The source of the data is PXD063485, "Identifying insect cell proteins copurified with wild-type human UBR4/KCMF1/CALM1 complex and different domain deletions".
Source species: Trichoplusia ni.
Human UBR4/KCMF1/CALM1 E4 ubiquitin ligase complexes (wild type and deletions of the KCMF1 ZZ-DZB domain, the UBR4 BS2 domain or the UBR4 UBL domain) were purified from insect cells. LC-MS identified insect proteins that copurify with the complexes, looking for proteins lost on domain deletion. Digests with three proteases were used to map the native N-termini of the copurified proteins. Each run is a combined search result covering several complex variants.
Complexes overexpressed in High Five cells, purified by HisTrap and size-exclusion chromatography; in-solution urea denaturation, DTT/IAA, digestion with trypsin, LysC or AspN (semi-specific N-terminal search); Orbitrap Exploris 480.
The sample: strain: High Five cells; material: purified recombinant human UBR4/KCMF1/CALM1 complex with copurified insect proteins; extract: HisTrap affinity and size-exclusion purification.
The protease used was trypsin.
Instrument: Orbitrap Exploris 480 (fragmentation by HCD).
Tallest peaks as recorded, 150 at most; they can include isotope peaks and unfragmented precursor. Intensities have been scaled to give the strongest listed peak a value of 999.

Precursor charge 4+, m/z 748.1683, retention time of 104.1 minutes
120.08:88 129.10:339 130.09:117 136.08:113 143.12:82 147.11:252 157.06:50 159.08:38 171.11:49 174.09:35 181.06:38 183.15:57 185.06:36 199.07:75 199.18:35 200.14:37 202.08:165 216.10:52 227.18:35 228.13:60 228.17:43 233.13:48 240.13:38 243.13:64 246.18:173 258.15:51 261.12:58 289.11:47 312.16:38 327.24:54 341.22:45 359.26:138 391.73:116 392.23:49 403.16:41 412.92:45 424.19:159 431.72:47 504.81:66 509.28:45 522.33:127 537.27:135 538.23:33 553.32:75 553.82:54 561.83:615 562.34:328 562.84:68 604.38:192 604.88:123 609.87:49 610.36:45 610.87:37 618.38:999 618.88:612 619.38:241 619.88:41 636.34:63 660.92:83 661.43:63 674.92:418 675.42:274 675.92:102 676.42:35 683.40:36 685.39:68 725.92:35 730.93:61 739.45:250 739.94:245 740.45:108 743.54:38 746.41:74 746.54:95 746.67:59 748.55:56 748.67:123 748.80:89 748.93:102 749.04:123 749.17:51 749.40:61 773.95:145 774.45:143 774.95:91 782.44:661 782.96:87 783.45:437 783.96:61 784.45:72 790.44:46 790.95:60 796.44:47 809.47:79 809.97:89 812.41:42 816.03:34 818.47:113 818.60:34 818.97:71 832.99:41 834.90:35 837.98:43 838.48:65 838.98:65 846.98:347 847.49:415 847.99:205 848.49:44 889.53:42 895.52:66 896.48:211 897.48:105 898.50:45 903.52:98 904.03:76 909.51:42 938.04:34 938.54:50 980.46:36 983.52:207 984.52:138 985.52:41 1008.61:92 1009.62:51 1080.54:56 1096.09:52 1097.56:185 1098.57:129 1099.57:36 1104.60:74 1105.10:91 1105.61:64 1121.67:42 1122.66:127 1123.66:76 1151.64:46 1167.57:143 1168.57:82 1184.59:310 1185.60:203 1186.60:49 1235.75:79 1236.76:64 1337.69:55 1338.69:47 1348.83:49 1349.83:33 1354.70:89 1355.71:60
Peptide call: KVVPRSEVLNLLESAGLSNSNPYYIVK - 90%
Modifications: none | Chemical formula: C135H221N35O41 | Explained intensity: 83% | Neutral mass: 2988.644 Da
Fragment annotation: 618.38 [b11 2+], 782.44 [y6], 561.83 [b10 2+], 618.88 [b11 2+ isotope], 783.45 [y6 isotope], 674.92 [b12 2+], 847.49 [b16 2+ isotope], 846.98 [b16 2+], 129.10 [y1-H2O], 562.34 [b10 2+ isotope], 1184.59 [y10], 675.42 [b12 2+ isotope], 147.11 [y1], 739.45 [b13 2+], 739.94 [b13 2+ isotope], 619.38 [b11 2+ 2nd isotope], 896.48 [y7], 983.52 [y8], 847.99 [b16 2+ 2nd isotope], 1185.60 [y10 isotope], 1097.56 [y9], 246.18 [y2], 202.08 [internal SN], 424.19 [internal PYY], 773.95 [b14-H2O 2+], 1167.57 [y10-NH3], 774.45 [b14-H2O 2+ isotope], 984.52 [y8 isotope], 359.26 [y3], 537.27 [internal PYYI], 1098.57 [y9 isotope], 522.33 [y4], 1122.66 [b10], 130.09 [y1-NH3], 391.73 [y6 2+], 818.47 [b15 2+], 136.08 [Imm-Y], 740.45 [b13 2+ 2nd isotope], 897.48 [y7 isotope], 675.92 [b12 2+ 2nd isotope], 903.52 [b17 2+], 1008.61 [b9], 1105.10 [b21 2+ isotope], 774.95 [b14-H2O 2+ 2nd isotope], 809.97 [b15-NH3 2+], 1354.70 [y12], 782.96 [b14 2+], 1168.57 [y10-NH3 isotope], 143.12 [internal GL-CO], 809.47 [b15-H2O 2+], 1235.75 [b11], 1123.66 [b10 isotope], 904.03 [b17 2+ isotope], 553.32 [b10-NH3 2+], 1104.60 [b21 2+], 784.45 [y6 2nd isotope], 818.97 [b15 2+ isotope], 562.84 [b10 2+ 2nd isotope], 685.39 [y5], 504.81 [b9 2+], 838.48 [b16-NH3 2+], 838.98 [b16-NH3 2+ isotope], 243.13 [internal LE], 1236.76 [b11 isotope], 636.34 [internal PYYIV], 730.93 [b13-NH3 2+], 1355.71 [y12 isotope], 228.13 [internal LN], 261.12 [internal PY], 1080.54 [y9-NH3], 553.82 [b10-NH3 2+ isotope], 327.24 [b3], 1096.09 [b21-NH3 2+], 216.10 [internal SAG], 258.15 [internal GLS], 1009.62 [b9 isotope], 938.54 [b18-H2O 2+ isotope], 1348.83 [b12], 1186.60 [y10 2nd isotope], 392.23 [y6 2+ isotope], 609.87 [b11-NH3 2+], 171.11 [internal GL], 233.13 [internal PY-CO], 289.11 [internal SNS], 341.22 [internal LNL], 610.36 [b11-NH3 2+ isotope], 848.49 [b16 2+ 3rd isotope], 228.17 [b2], 837.98 [b16-H2O 2+], 812.41 [y15-H2O 2+], 619.88 [b11 2+ 3rd isotope], 985.52 [y8 2nd isotope], 240.13 [internal GLS-H2O], 159.08 [internal SA], 200.14 [internal LN-CO], 610.87 [b11-NH3 2+ 2nd isotope], 1099.57 [y9 2nd isotope], 174.09 [internal SN-CO], 676.42 [b12 2+ 3rd isotope], 199.18 [internal LL-CO], 227.18 [internal LL], 938.04 [b18-H2O 2+], 1349.83 [b12 isotope], 538.23 [internal NPYY]